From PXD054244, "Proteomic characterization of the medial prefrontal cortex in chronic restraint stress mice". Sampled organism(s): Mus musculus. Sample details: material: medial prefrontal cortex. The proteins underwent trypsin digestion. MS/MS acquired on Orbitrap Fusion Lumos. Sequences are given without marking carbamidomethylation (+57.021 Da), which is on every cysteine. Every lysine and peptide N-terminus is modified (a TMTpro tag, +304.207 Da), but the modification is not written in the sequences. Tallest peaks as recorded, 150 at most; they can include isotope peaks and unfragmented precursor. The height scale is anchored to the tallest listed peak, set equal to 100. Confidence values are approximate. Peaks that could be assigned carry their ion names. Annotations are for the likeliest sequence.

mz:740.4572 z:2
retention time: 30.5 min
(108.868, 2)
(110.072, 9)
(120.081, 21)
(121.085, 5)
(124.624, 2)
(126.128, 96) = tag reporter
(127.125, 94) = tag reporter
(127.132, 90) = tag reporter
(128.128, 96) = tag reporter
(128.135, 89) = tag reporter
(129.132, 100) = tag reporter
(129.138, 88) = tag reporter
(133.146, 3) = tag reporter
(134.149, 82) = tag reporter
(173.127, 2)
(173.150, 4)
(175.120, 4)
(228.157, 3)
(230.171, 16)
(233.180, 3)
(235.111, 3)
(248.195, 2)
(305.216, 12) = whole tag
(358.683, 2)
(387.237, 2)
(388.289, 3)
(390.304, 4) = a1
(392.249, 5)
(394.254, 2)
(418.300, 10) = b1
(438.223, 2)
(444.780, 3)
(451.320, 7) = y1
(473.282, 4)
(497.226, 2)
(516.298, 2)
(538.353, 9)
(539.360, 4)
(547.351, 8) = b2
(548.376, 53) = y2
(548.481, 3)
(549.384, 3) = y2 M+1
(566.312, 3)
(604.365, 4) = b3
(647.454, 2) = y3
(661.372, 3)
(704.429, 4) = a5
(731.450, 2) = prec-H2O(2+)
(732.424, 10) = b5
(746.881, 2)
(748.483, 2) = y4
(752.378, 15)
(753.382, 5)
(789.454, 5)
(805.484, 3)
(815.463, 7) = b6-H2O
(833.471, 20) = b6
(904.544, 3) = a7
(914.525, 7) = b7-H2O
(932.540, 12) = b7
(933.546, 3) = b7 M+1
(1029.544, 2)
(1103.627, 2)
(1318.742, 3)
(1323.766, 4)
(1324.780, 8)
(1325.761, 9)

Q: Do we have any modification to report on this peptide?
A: The answer is no.

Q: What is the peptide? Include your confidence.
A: LEGGATVPK
Confidence in the match: secure, 99%

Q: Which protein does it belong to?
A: F-actin-uncapping protein LRRC16A (Carmil1, Q6EDY6), residues 1207 to 1215.

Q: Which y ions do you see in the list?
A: y1, y2, y3 and y4.